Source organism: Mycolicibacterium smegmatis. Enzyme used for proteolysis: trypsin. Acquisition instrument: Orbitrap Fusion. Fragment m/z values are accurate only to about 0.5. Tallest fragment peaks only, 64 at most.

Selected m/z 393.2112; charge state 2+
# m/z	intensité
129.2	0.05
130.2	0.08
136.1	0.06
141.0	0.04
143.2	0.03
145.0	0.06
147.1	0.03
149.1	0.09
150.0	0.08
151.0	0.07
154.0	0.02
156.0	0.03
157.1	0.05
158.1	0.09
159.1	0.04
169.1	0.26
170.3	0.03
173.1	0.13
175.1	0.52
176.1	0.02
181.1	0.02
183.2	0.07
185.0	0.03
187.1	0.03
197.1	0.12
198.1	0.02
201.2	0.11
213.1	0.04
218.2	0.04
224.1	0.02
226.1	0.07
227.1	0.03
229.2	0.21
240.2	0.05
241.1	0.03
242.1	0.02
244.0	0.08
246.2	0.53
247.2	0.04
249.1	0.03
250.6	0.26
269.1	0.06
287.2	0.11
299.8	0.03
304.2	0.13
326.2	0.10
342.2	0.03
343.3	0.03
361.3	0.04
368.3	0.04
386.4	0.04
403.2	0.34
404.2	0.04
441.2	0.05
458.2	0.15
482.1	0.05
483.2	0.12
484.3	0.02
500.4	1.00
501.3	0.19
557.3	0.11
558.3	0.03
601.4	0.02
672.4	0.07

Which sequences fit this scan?
DGLPVER
Posterior probability: 0.95

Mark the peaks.
175.1  y1+
304.2  y2+
403.2  y3+
500.4  y4+
250.6  y4++
173.1  b2+
158.1  y1-NH3+
287.2  y2-NH3+
483.2  y4-NH3+
145.0  a2+
404.2  y3+ 13C
484.3  y4-NH3+ 13C
501.3  y4+ 13C

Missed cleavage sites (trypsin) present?
Missed sites: 0.